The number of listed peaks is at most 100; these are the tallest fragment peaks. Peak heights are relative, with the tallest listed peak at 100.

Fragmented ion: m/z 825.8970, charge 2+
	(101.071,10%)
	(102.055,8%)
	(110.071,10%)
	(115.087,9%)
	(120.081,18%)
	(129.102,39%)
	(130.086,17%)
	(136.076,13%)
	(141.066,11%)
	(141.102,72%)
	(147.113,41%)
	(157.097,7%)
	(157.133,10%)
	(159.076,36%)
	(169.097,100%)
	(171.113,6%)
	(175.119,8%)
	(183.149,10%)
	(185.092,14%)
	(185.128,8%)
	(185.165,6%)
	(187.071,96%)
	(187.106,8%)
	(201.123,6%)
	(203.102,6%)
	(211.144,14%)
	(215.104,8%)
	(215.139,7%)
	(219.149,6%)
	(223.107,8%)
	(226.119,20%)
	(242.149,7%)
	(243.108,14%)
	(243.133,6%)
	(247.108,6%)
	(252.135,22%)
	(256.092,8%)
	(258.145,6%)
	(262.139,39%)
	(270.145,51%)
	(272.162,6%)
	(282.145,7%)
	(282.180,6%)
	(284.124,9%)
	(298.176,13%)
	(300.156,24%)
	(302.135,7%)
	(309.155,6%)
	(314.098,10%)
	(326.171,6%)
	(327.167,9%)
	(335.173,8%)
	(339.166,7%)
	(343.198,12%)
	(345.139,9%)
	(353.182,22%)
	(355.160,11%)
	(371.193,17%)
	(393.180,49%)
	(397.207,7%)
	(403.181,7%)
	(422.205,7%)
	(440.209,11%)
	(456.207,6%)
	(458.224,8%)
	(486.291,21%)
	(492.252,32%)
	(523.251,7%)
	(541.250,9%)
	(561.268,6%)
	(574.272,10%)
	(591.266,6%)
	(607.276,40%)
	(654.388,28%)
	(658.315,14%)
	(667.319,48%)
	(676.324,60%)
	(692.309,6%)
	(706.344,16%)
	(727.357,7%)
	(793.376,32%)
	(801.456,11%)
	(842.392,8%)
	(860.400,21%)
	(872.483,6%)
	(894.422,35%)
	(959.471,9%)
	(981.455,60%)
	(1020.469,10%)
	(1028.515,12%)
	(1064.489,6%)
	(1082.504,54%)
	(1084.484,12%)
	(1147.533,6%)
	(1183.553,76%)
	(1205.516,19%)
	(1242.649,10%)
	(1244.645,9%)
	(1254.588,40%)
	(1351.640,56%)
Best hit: GELPATTSTSVDVMDK, probability 99%
Modifications: none | Elemental formula: C68H115N17O28S | Calculated mass: 1649.7818 Da | Error: -1.4 ppm | Explained intensity: 69% | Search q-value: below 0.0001 | From protein: Eukaryotic translation initiation factor 3 subunit C (eIF3c, A1ZAX1) | Protein positions: 501-516
Fragment assignments: 102.055 E immonium, 129.102 y1-H2O, 130.086 y1-NH3, 141.102 int. PA-CO, 147.113 y1, 159.076 a2, 169.097 int. PA, 183.149 int. LP-CO, 185.092 int. TT-H2O, 187.071 b2, 187.106 int. SV, 203.102 int. TT, 211.144 int. LP, 215.104 int. VD, 215.139 int. EL-CO, 243.133 int. EL, 252.135 int. PAT-H2O, 262.139 y2, 270.145 int. PAT, 272.162 a3, 282.145 b3-H2O, 282.180 int. LPA, 284.124 int. SVD-H2O, 300.156 b3, 302.135 int. SVD, 371.193 int. PATT, 393.180 y3, 397.207 b4, 403.181 int. TSVD, 458.224 int. PATTS, 492.252 y4, 607.276 y5, 667.319 y13-H2O^2, 676.324 y13^2, 706.344 y6, 793.376 y7, 894.422 y8, 981.455 y9, 1064.489 y10-H2O, 1082.504 y10, 1183.553 y11, 1254.588 y12, 1351.640 y13

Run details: Taxon: Drosophila melanogaster. Protease: trypsin. Spectra were recorded on Q Exactive using HCD fragmentation.